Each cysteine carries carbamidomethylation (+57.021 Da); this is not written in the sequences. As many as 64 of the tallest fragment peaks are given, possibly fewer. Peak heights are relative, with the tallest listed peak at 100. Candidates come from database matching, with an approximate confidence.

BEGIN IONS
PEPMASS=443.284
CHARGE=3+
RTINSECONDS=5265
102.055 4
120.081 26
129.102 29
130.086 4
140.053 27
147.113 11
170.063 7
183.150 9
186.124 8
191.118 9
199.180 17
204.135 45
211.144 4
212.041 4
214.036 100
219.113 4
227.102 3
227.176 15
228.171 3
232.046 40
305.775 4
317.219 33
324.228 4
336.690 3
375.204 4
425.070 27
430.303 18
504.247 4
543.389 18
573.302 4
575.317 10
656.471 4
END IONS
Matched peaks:
- y1, 147.113
- y2, 204.135
- y3, 317.219
- y4, 430.303
- y5, 543.389
- y6, 656.471
- b2, 228.171
- b5, 575.317
- b6^2+, 336.690
- y1-H2O, 129.102
- y1-NH3, 130.086
- y2-H2O, 186.124
- b2-NH3, 211.144
- internal-PLL, 324.228
- Imm-E, 102.055
- Imm-F, 120.081
ID: VKAFEPLLLLGK - 0.99
Mods: none
Calculated mass: 1326.8275 Da
Intensity explained: 45%
Observed mass: 1326.830 Da
Order not fixed by the main ion series: V1-K2, A3-E5

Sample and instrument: Taxon: Toxoplasma gondii RH. Recorded for this sample: strain: RH; material: tachyzoites (purified from human foreskin fibroblasts); treatment: biotin 160 µM; time: 18 h; medium: D10 medium on human foreskin fibroblasts; extract: streptavidin pull-down of biotinylated proteins, on-bead trypsin digest. The proteins were cleaved with trypsin. Run on Q Exactive.